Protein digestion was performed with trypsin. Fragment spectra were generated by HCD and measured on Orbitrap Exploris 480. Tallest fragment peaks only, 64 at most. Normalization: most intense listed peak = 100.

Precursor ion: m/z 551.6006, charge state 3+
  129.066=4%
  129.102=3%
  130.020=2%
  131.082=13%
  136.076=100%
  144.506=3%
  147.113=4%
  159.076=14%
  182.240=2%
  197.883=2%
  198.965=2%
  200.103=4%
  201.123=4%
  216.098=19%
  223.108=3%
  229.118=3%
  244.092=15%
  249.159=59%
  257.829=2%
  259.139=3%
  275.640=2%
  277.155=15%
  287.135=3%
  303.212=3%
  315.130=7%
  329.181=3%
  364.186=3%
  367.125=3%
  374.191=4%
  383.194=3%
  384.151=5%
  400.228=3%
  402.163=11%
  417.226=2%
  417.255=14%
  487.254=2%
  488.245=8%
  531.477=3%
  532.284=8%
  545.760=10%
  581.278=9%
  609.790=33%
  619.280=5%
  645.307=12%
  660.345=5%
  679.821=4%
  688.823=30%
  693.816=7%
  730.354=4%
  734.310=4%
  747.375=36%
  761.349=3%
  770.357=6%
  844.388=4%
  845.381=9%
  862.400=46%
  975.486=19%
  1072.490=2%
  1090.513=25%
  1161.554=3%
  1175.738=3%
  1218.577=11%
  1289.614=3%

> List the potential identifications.
LYSAGADIDSQDNRK
P(correct): 99%
Alternatives: -

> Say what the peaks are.
AG internal = 129.066, y1-H2O = 129.102, SA-CO internal = 131.082, immonium Y = 136.076, y1 = 147.113, SA internal = 159.076, AGA internal = 200.103, DI-CO internal = 201.123, SQ internal = 216.098, DI internal = 229.118, QD internal = 244.092, a2 = 249.159, b2 = 277.155, SAGA internal = 287.135, y2 = 303.212, AGAD internal = 315.130, b3 = 364.186, y6^2+ = 374.191, y3-NH3 = 400.228, y3 = 417.255, y8^2+ = 488.245, y4 = 532.284, y9^2+ = 545.760, y10^2+ = 581.278, y11^2+ = 609.790, y12^2+ = 645.307, y5 = 660.345, y13-H2O^2+ = 679.821, y13^2+ = 688.823, y6-NH3 = 730.354, y6 = 747.375, y14-H2O^2+ = 761.349, y14^2+ = 770.357, y7-H2O = 844.388, y7-NH3 = 845.381, y7 = 862.400, y8 = 975.486, y9 = 1090.513, y10 = 1161.554, y11 = 1218.577, y12 = 1289.614